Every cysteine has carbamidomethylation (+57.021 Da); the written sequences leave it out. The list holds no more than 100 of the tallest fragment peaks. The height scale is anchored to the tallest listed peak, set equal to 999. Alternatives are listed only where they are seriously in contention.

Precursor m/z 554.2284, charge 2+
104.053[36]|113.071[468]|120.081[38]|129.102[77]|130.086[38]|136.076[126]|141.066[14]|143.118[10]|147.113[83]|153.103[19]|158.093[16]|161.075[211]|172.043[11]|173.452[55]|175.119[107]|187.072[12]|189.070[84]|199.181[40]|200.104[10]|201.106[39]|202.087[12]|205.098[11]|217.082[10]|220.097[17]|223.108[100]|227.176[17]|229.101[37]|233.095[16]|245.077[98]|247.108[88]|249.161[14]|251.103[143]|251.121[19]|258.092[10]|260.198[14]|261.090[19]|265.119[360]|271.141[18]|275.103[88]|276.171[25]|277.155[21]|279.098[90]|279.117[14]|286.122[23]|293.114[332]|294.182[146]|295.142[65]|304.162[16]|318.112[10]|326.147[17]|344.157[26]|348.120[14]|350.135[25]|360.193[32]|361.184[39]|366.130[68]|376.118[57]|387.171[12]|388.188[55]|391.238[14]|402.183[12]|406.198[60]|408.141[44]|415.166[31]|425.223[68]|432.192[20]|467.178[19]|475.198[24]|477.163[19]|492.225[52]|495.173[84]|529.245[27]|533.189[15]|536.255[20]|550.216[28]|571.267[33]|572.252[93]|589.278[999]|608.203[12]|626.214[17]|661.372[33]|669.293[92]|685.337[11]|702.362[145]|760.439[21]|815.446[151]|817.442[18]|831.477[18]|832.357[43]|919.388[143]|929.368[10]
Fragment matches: 161.075 -> a2+, 294.182 -> y2+, 919.388 -> y7+, 136.076 -> Imm-Y, 669.293 -> y5+, 189.070 -> b2+, 147.113 -> y1+, 129.102 -> y1-H2O+, 425.223 -> y3+, 832.357 -> y6+, 120.081 -> Imm-F, 130.086 -> y1-NH3+, 104.053 -> Imm-M, 276.171 -> y2-H2O+, 277.155 -> y2-NH3+, 536.255 -> y4-H2O+, 326.147 -> y5-H2O++, 258.092 -> b3-H2O+
Possible sequences:
- GMSYDEMFK (confidence 0.99)
Elemental formula: C48H70N10O16S2 | Theoretical neutral mass: 1106.4413 Da | Precursor error: +0.9 ppm | Matched intensity: 21% | Bonds covered: 6 of 8 | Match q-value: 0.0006 | Protein's organism: Fusobacterium nucleatum | Measured neutral mass: 1106.442 Da
Further peaks fit a co-eluting peptide: EYLIPMGER (2+, m/z 554.28): 175.119 -> y1+, 293.114 -> b2+, 304.162 -> y2+, 361.184 -> y3+, 406.198 -> b3+, 492.225 -> y4+, 589.278 -> y5+, 702.362 -> y6+, 815.446 -> y7+

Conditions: The sample was taken from Fusobacterium nucleatum subsp. nucleatum ATCC 23726. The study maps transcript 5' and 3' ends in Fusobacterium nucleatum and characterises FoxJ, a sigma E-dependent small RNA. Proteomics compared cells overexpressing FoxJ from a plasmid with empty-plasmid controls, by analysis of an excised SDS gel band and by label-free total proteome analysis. Conditions of this sample: strain: ATCC 23726; material: cells; genome: NZ_CP028109.1. Proteolytic enzyme: trypsin. These are HCD spectra acquired on Orbitrap Fusion.